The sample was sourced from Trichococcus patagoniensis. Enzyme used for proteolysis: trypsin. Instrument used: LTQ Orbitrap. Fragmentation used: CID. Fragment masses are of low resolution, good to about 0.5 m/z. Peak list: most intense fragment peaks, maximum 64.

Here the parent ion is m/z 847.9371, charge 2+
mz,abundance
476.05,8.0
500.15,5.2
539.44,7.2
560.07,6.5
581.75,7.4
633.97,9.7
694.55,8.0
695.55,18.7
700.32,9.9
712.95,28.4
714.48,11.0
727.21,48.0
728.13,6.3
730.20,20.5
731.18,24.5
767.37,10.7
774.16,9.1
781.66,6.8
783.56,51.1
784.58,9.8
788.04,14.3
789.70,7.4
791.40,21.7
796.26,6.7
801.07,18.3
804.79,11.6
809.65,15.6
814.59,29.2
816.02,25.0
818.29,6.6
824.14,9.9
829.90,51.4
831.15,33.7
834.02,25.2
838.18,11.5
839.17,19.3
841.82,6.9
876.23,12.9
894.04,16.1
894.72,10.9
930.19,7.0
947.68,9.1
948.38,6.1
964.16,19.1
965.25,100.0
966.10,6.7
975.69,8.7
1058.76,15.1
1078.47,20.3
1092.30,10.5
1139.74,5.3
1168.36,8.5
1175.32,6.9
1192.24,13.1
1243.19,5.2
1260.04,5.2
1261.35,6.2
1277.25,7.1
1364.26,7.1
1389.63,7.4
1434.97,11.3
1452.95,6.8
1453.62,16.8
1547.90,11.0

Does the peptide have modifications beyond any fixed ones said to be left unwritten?
Yes, the peptide has oxidation on M4.

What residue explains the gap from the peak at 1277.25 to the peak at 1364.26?
Gap 87.01: serine (S), residue mass 87.03.

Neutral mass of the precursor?
1693.860 Da, which is the difference m/z − 1.00728 multiplied by 2.

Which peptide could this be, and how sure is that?
IQNM[+15.9949]NIAYQGQSAIK
Estimated confidence: near certain

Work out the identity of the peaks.
b6-NH3	712.95
y13++	727.21
b6	730.20
y7	731.18
y14++	791.40
b7	801.07
y8-H2O	876.23
y8	894.04
y9-NH3	948.38
b8	964.16
y9	965.25
y9 isotope	966.10
y10	1078.47
b9	1092.30
y11-NH3	1175.32
y11	1192.24
b11	1277.25
b12	1364.26
y13	1453.62